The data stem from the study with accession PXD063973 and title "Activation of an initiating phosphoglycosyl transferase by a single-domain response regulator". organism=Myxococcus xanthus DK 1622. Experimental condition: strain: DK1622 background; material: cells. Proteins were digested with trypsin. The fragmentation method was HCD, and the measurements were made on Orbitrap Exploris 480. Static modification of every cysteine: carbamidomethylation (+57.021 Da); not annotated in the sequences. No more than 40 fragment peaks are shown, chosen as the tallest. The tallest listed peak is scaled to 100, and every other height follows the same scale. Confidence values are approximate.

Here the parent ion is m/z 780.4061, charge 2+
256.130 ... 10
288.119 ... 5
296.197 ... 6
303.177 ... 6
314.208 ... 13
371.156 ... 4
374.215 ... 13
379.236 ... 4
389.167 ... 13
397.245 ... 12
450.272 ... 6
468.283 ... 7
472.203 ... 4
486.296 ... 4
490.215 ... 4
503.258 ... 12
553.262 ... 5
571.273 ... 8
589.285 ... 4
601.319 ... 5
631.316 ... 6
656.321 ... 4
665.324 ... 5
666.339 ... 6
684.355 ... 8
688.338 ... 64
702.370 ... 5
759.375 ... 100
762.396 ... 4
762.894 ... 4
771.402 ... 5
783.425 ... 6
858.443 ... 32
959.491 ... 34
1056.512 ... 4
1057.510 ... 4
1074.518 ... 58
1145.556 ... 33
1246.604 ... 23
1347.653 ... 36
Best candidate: LVTTADTVAGQEAQR
Reliability: almost certain
Monoisotopic mass: 1558.7951 Da | From protein: arsenite-transporting ATPase (MXAN_4294, Q1D4F4) | Species: Myxococcus xanthus | Measured neutral mass: 1558.798 Da | Order not shown by the fragments: L1-V2, Q14-R15
Peak assignments: {"288.119": "internal TAD", "296.197": "b3-H2O", "303.177": "y2", "314.208": "b3", "374.215": "y3", "389.167": "internal TTAD", "397.245": "b4-H2O", "468.283": "b5-H2O", "486.296": "b5", "503.258": "y4", "601.319": "b6", "631.316": "y5", "665.324": "y13-H2O(2+)", "684.355": "b7-H2O", "688.338": "y6", "702.370": "b7", "759.375": "y7", "771.402": "precursor-H2O(2+)", "783.425": "b8-H2O", "858.443": "y8", "959.491": "y9", "1056.512": "y10-H2O", "1057.510": "y10-H2O 13C", "1074.518": "y10", "1145.556": "y11", "1246.604": "y12", "1347.653": "y13"}